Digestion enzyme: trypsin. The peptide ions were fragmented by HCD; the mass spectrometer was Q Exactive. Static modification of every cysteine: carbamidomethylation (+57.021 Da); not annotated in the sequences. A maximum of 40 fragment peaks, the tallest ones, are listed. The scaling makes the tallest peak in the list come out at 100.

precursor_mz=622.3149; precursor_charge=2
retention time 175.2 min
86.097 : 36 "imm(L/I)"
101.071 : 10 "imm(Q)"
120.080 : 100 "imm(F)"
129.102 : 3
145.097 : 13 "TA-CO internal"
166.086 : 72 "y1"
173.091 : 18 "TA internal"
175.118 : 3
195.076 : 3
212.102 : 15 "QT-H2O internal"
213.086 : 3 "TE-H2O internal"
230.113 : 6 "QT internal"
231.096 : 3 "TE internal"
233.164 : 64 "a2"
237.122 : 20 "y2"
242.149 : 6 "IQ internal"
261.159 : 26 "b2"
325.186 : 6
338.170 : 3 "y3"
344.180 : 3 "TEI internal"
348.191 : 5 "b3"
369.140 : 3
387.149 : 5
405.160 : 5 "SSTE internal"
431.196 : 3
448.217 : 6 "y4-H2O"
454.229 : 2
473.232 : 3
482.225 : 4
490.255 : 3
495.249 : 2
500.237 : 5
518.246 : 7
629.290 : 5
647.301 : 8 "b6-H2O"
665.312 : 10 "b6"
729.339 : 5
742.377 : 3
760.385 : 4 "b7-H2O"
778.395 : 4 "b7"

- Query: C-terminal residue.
  Phenylalanine, i.e. F.

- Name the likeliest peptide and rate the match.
  FLSSTEIQTAF (confident, 99%)

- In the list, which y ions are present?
  y1, y2 and y3.

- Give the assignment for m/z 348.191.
  At m/z 348.191: b3, corresponding to the first 3 residues (FLS), charge 1+.

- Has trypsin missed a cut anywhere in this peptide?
  Zero.

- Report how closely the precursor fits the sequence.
  The theoretical value, m/z 622.3139, yields a relative error of +1.6 ppm.